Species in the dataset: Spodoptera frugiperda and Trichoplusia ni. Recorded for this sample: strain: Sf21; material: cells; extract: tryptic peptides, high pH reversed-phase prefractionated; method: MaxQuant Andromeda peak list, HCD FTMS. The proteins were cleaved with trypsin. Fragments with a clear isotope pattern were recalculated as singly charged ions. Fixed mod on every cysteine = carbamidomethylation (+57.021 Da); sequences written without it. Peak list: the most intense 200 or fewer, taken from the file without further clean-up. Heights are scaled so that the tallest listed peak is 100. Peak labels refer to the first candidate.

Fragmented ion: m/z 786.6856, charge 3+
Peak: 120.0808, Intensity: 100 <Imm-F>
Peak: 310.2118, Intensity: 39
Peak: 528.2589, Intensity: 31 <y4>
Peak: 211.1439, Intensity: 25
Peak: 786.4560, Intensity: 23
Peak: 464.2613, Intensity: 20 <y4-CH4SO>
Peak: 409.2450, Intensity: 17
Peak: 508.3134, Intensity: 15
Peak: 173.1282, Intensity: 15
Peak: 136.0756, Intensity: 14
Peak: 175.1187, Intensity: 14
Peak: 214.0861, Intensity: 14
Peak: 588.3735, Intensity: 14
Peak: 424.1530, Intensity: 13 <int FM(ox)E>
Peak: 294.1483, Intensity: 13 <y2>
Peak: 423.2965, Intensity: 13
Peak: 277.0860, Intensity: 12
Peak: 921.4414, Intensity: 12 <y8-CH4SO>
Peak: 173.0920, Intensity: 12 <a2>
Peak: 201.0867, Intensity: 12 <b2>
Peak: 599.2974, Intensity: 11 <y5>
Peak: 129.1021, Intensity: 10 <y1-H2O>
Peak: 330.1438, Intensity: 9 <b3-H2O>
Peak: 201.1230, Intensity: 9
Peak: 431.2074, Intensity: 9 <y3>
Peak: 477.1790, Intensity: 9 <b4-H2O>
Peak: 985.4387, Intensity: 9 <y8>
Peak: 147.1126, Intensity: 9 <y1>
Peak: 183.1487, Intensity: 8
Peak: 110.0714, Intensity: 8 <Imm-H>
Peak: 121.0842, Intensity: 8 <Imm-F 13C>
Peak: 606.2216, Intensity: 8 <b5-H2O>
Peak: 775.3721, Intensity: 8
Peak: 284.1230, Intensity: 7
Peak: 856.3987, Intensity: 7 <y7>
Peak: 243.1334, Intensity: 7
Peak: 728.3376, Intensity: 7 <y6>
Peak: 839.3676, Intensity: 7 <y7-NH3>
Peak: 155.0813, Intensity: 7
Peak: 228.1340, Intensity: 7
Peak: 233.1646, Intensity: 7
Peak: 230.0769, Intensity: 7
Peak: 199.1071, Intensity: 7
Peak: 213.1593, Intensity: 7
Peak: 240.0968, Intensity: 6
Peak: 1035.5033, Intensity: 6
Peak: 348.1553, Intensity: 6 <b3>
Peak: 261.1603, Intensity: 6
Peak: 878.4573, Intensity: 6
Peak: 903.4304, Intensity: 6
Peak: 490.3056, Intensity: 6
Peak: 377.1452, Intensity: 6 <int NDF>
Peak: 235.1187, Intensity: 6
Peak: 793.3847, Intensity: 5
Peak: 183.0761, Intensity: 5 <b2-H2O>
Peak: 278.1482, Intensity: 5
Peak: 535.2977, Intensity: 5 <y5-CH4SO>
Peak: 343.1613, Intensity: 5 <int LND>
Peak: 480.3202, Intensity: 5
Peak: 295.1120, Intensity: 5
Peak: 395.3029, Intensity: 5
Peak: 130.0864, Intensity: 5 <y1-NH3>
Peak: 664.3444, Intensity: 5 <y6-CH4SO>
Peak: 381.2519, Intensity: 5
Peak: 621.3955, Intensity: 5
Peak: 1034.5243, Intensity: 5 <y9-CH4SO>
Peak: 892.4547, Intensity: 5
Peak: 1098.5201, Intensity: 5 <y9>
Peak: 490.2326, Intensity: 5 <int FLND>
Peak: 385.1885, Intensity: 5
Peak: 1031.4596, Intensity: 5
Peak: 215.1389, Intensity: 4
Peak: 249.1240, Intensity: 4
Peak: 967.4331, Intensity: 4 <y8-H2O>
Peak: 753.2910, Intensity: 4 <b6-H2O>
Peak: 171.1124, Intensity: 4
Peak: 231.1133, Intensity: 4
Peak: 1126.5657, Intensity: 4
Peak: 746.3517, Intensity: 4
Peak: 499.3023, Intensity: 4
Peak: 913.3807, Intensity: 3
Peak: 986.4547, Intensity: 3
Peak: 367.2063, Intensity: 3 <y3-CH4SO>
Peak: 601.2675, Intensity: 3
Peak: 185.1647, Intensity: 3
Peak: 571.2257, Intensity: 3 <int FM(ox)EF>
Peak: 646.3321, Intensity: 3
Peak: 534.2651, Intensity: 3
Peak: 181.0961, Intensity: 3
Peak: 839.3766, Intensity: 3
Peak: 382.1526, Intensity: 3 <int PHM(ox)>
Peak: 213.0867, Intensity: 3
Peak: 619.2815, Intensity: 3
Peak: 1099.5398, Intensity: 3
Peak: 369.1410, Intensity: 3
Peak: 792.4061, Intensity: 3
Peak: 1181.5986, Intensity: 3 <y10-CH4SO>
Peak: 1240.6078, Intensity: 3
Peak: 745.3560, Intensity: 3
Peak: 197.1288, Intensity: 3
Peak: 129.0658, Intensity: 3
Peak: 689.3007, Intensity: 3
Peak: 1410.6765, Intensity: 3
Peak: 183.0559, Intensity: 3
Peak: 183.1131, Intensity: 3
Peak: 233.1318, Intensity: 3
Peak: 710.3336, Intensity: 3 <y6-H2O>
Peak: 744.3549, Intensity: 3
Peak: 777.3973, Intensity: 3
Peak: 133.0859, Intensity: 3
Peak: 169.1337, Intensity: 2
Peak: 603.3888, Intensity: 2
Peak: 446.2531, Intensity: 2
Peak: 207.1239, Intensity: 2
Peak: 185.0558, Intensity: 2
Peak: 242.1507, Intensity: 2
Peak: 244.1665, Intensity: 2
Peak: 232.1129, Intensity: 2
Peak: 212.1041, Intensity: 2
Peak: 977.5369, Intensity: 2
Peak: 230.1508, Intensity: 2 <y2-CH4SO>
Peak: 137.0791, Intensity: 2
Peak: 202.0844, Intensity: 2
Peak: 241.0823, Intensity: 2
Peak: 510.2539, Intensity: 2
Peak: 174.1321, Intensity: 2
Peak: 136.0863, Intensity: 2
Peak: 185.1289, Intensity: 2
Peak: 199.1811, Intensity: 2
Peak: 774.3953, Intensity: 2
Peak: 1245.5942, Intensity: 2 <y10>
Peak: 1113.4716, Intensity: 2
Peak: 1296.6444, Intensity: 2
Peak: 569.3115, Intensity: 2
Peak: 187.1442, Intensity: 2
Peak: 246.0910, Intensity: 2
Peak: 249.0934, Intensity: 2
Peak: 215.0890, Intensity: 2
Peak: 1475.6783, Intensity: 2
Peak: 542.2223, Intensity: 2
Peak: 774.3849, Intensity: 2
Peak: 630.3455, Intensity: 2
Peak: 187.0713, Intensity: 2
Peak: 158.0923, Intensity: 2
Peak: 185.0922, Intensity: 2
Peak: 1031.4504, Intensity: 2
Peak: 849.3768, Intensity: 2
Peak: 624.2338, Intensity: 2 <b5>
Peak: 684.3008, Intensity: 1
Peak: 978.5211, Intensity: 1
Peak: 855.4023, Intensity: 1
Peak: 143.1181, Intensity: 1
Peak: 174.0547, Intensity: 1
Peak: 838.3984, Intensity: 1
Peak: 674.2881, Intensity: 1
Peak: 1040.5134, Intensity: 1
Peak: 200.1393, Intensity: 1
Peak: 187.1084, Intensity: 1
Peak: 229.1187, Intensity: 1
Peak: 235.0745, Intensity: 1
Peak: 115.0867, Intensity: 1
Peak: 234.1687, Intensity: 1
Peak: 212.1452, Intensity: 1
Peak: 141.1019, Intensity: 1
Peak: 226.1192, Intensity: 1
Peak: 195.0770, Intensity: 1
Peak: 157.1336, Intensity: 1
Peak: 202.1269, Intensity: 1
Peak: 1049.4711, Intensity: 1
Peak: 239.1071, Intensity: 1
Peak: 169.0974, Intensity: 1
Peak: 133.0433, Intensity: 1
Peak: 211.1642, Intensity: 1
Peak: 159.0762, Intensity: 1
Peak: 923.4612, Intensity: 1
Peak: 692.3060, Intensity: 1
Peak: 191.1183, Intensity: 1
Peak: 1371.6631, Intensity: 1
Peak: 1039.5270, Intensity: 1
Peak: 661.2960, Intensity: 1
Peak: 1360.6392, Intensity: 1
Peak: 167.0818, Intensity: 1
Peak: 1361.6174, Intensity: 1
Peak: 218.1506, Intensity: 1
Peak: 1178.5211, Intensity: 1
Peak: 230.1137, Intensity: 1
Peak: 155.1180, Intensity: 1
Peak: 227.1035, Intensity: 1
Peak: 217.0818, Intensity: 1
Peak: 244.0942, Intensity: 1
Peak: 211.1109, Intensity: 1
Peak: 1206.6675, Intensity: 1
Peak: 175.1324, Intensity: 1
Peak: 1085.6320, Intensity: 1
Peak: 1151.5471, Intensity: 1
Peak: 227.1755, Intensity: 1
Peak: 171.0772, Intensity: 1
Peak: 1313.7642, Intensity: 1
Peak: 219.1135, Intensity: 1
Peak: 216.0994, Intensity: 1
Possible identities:
1. EAFM(ox)EFLNDFLEQEAPHM(ox)K (confidence 99%)
Elemental formula: C105H152N24O34S2 | Monoisotopic mass: 2357.0344 Da | Precursor mass error: +0.2 ppm | Share of listed intensity explained: 40% | Observed mass: 2357.035 Da | Order not shown by the fragments: E1-A2, M4-E5, F6-D9